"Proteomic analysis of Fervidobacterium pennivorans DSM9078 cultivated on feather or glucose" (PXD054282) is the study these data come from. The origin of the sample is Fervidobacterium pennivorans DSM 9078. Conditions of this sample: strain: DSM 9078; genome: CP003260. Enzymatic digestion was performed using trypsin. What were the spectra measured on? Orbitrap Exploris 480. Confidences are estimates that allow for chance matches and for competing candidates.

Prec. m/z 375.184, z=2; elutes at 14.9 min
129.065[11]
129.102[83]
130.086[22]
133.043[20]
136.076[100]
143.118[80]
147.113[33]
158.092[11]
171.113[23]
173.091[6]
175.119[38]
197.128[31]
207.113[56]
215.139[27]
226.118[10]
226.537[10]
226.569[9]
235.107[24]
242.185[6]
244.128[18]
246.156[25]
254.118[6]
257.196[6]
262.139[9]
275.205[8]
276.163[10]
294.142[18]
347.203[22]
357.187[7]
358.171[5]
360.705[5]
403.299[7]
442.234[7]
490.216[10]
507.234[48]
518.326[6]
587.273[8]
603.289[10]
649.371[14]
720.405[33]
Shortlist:
1. ELMSGGR 0.75
Peak assignments: 507.23 (y5) | 175.12 (y1) | 215.14 (a2) | 158.09 (y1-NH3) | 603.29 (y6-NH3) | 490.22 (y5-NH3) | 254.12 (y5^2+)